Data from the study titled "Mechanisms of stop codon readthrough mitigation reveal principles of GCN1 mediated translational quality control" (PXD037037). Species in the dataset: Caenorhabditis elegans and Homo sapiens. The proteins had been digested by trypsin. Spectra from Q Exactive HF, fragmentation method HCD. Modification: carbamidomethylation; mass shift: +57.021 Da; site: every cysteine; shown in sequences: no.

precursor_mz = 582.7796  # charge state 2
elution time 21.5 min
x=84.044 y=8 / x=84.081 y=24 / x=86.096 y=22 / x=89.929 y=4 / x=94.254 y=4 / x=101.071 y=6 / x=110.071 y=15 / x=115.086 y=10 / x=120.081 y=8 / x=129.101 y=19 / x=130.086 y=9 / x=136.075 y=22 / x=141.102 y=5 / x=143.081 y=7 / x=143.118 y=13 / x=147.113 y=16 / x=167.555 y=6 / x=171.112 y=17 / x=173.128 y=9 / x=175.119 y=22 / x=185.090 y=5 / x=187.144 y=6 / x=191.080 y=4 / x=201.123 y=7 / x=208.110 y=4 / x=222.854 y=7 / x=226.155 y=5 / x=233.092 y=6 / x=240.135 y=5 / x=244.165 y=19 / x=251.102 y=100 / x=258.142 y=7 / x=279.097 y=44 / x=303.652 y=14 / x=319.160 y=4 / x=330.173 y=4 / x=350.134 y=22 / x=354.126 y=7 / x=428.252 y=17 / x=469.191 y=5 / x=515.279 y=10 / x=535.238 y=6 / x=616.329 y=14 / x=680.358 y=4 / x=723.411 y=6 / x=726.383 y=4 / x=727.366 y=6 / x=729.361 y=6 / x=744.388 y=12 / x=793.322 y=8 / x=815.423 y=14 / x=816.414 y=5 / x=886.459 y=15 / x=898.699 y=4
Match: DYAAQTSPSPK (99%)
Formula: C50H77N13O19
Backbone bonds with an ion: 8 of 10
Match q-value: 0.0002
Source protein: ATP synthase F(1) complex subunit beta, mitochondrial (ATP5F1B, P06576)
Taxon: Homo sapiens
Neutral mass: 1163.545 Da
Order not shown by the fragments: D1-Y2, P8-S9
Assignments: 84.044 (imm(Q-NH3)), 84.081 (imm(K-NH3)), 101.071 (imm(Q)), 115.086 (int. AA-CO), 129.101 (y1-H2O), 130.086 (y1-NH3), 136.075 (imm(Y)), 143.081 (int. AA), 147.113 (y1), 185.090 (int. SP), 226.155 (y2-H2O), 244.165 (y2), 251.102 (a2), 258.142 (y5^2), 279.097 (b2), 350.134 (b3), 428.252 (y4), 515.279 (y5), 616.329 (y6), 726.383 (y7-H2O), 727.366 (y7-NH3), 744.388 (y7), 815.423 (y8), 886.459 (y9)